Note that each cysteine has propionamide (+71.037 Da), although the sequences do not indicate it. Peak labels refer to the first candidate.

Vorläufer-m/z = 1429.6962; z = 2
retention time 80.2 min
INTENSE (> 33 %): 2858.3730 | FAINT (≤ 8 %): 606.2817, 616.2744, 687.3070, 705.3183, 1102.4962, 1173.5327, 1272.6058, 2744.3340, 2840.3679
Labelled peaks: 1102.4962 y10, 1173.5327 y11, 1272.6058 y12, 2744.3340 y26, 705.3183 b7, 616.2744 b6-H2O, 687.3070 b7-H2O, 2858.3730 parent
Suggested sequence: NM[Oxidation]ITGTAPLDGCILVVAANDGPM[Oxidation]PQTR [0.60]

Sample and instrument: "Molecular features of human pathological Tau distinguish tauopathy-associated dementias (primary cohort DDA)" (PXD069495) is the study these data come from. The sample derives from Homo sapiens. The peptides result from digestion with trypsin. The peptides were measured on timsTOF Pro.